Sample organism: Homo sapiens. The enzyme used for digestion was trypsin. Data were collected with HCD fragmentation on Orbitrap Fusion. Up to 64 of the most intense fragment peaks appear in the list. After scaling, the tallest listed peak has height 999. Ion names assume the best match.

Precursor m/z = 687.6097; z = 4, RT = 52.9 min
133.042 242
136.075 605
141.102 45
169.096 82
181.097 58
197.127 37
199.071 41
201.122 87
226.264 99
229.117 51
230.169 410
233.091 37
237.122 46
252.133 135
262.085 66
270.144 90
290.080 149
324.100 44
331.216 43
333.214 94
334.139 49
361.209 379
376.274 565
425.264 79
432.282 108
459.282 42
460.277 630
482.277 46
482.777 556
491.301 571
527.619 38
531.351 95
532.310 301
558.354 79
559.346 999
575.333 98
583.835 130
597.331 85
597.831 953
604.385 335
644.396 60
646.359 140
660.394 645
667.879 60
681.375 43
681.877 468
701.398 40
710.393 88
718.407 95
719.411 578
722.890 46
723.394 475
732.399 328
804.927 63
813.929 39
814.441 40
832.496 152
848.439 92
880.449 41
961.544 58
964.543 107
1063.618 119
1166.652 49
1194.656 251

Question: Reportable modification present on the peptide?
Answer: Yes, this peptide has a TMT 6/10/11-plex tag on the N-terminus, a TMT 6/10/11-plex tag on K2, carbamidomethylation on C11 and a TMT 6/10/11-plex tag on K17.

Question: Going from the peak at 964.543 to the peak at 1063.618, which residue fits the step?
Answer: It works out to 99.075, which fits valine (V) (residue mass 99.068).

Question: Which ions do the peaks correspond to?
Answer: 376.274: y1 +K(+229.16) | 491.301: y2 +D | 604.385: y3 +L | 719.411: y4 +D | 832.496: y5 +I | 961.544: y6 +E | 425.264: b3++ +(+229.16)-FK(+229.16)D | 964.543: b4 +D | 482.777: b4++ | 1063.618: b5 +V | 532.310: b5++ | 1194.656: b6 +M | 597.831: b6++ | 646.359: b7++ +P | 681.877: b8++ +A | 732.399: b9++ +T | 813.929: b10++ +Y | 701.398: y4-H2O | 723.394: b9-H2O++ | 804.927: b10-H2O++ | 141.102: PA-CO internal | 169.096: PA internal | 201.122: ID-CO internal | 229.117: ID internal | 252.133: PAT-H2O internal | 262.085: C(+57.02)E-CO internal | 270.144: PAT internal | 290.080: C(+57.02)E internal | 324.100: YC(+57.02) internal | 133.042: imm C(cam) | 136.075: imm Y | 230.169: intact tag

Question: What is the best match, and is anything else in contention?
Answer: (+229.16)-FK(+229.16)DDVMPATYC(+57.02)EIDLDK(+229.16)
Posterior probability: 0.99
Competing matches: none close